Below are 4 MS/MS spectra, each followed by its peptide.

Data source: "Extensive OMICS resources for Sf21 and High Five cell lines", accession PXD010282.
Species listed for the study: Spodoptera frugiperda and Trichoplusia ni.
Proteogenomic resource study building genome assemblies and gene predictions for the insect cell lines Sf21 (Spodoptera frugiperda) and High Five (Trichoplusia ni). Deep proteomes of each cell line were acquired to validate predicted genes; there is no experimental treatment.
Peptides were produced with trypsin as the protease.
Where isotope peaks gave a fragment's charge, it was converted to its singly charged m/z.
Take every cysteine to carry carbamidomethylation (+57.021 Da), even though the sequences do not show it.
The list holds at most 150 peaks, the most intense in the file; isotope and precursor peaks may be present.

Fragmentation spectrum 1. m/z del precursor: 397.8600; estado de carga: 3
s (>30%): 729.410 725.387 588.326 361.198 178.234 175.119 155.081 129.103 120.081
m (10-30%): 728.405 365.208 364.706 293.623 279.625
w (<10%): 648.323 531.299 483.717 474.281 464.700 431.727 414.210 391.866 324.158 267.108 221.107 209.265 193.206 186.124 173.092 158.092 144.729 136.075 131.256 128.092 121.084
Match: EAEHHGGLWR
Confidence: 99%
Monoisotopic mass: 1190.5581 Da
Intensity explained: 44%
Protein: Structural maintenance of chromosomes protein (LOC113492451, A0A7E5VBM4)
Location: 801-810
Annotation: 158.092 is y1-17, 173.092 is a2, 175.119 is y1, 267.108 is EH internal, 293.623 is b5-18^2, 361.198 is y2, 414.210 is GGLW internal, 431.727 is y7^2, 474.281 is y3, 531.299 is y4, 588.326 is y5, 725.387 is y6

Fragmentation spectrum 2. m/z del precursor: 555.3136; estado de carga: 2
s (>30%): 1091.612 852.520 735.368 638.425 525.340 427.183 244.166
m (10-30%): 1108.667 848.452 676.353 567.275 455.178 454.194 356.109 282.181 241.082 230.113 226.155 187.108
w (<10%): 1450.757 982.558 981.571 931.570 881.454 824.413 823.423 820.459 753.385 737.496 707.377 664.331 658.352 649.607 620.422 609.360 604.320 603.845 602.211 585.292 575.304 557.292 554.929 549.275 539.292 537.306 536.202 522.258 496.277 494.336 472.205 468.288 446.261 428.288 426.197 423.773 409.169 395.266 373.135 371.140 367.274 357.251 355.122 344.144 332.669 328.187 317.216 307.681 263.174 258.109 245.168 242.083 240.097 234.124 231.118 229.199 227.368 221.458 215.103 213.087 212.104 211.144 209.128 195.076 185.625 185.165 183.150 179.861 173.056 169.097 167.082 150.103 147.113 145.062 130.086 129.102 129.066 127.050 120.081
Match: QEDVLPALPK
Confidence: 99%
Monoisotopic mass: 1108.6128 Da
Intensity explained: 70%
Protein: CDK-activating kinase assembly factor MAT1 (LOC113499156, A0A7E5W3V7)
Location: 209-218
Annotation: 129.102 is y1-18, 130.086 is y1-17, 147.113 is y1, 169.097 is PA internal, 183.150 is LP-28 internal, 187.108 is DV-28 internal, 211.144 is LP internal, 215.103 is DV internal, 226.155 is y2-18, 230.113 is a2, 231.118 is a2 isotope, 240.097 is b2-18, 241.082 is b2-17, 242.083 is b2-17 isotope, 244.166 is y2, 245.168 is y2 isotope, 258.109 is b2, 263.174 is y5^2, 282.181 is LPA internal, 328.187 is DVL internal, 344.144 is EDV internal, 355.122 is b3-18, 356.109 is b3-17, 357.251 is y3, 373.135 is b3, 395.266 is LPAL internal, 428.288 is y4, 454.194 is b4-18, 455.178 is b4-17, 472.205 is b4, 525.340 is y5, 557.292 is a5, 567.275 is b5-18, 585.292 is b5, 638.425 is y6, 664.331 is b6-18, 735.368 is b7-18, 737.496 is y7, 753.385 is b7, 848.452 is b8-18, 852.520 is y8, 981.571 is y9

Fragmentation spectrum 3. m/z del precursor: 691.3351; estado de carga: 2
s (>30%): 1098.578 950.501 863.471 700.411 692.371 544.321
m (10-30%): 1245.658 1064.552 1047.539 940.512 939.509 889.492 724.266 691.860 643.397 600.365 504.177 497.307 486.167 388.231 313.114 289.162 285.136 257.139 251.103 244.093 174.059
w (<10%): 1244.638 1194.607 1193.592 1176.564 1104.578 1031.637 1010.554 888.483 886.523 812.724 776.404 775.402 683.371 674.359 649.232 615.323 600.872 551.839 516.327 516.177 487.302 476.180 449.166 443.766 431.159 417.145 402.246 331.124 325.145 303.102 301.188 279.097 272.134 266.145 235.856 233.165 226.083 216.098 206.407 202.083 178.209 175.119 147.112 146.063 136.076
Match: DYSQLYDPVGPK
Confidence: 90%
Monoisotopic mass: 1380.6561 Da
Intensity explained: 10%
Protein: Uncharacterized protein LOC113505135 (LOC113505135, A0A7E5WSA1)
Location: 66-77
Annotation: 136.076 is Y immonium, 147.112 is y1, 251.103 is a2, 279.097 is b2, 301.188 is y3, 476.180 is b4-18, 497.307 is y5, 775.402 is y7, 888.483 is y8

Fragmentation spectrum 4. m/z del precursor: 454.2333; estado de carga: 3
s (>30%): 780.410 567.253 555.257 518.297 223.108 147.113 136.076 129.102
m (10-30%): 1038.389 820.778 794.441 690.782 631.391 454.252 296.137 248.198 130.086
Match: KDGEHYIINGSK
Confidence: 90%
Monoisotopic mass: 1359.6783 Da
Intensity explained: 63%
Protein: Short/branched chain specific acyl-CoA dehydrogenase, mitochondrial (LOC113505313, A0A7E5WSI0)
Location: 177-188
Annotation: 129.102 is y1-18, 130.086 is y1-17, 136.076 is Y immonium, 147.113 is y1, 518.297 is y5, 567.253 is b5, 794.441 is y7